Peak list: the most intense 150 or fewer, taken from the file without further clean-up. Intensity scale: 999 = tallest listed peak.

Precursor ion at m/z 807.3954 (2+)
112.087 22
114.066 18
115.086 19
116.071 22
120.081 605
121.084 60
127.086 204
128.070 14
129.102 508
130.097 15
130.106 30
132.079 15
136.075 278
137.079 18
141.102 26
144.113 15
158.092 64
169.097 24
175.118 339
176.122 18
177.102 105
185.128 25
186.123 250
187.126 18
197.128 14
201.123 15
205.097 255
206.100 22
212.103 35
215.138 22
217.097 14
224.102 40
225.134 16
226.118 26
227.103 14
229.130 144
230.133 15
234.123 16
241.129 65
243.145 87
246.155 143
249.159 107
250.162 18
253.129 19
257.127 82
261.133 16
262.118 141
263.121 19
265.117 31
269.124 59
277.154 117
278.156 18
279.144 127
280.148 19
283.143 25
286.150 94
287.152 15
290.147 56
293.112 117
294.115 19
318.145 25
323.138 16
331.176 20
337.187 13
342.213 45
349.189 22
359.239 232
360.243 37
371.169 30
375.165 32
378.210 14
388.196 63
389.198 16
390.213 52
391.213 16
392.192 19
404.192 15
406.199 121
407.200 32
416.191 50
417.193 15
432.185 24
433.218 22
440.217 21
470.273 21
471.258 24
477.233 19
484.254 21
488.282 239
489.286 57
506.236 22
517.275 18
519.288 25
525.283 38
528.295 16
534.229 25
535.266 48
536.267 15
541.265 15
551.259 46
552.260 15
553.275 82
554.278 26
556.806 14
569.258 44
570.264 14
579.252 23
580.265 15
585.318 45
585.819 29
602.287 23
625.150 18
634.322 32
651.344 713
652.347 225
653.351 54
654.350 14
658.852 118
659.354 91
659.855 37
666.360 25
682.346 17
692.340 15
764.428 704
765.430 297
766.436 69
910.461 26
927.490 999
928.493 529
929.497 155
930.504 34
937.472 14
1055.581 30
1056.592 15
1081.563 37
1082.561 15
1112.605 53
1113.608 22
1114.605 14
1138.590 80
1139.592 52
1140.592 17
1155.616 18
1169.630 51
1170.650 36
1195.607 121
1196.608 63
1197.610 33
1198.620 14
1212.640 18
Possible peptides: unidentified

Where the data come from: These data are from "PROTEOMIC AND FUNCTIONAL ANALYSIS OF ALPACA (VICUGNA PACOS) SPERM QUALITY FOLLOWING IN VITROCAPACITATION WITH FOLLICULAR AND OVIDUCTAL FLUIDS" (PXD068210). The sample comes from Vicugna pacos. The digesting enzyme was trypsin. Fragmentation was carried out by HCD, with Q Exactive as the instrument.